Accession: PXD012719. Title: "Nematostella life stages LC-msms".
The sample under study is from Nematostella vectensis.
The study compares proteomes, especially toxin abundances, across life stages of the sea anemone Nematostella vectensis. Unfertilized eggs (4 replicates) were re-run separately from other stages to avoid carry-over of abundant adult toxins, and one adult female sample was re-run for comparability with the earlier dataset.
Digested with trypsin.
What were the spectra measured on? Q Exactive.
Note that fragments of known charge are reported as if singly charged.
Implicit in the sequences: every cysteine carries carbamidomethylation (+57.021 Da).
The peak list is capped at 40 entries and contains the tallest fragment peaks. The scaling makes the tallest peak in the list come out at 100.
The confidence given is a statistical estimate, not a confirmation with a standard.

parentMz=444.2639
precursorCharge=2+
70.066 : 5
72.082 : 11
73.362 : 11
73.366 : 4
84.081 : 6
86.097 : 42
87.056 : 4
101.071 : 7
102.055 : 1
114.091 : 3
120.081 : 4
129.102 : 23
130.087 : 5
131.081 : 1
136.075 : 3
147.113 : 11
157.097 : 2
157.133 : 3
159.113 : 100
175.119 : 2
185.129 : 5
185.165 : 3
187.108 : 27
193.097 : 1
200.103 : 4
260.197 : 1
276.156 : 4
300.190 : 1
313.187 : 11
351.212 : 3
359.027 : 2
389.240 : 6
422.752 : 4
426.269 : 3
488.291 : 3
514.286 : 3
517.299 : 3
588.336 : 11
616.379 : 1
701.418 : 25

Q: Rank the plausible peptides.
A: SVLAQIEK
P(correct): 98%
Other possibilities: none

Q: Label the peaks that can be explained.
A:
ion	m/z
imm V	72.082
imm K-NH3	84.081
imm L/I	86.097
imm Q	101.071
imm E	102.055
y1-H2O	129.102
y1-NH3	130.087
y1	147.113
internal-LA-CO	157.133
a2	159.113
internal-LA	185.129
b2	187.108
internal-AQ	200.103
y2	276.156
b3	300.190
internal-LAQ	313.187
y6++	351.212
y3	389.240
internal-LAQI	426.269
y4	517.299
y5	588.336
y6	701.418

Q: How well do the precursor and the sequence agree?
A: Compared with the calculated m/z (444.2635), the error amounts to +1.0 ppm.

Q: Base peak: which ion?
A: m/z 159.113 is a2: the first 2 residues (SV), charge 1+, minus CO.

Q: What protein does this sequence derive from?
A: Propionyl-CoA carboxylase beta chain, mitochondrial (NEMVEDRAFT_v1g188859, A7SED5), residues 44 to 51.

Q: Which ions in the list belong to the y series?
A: y1, y2, y3, y4, y5 and y6.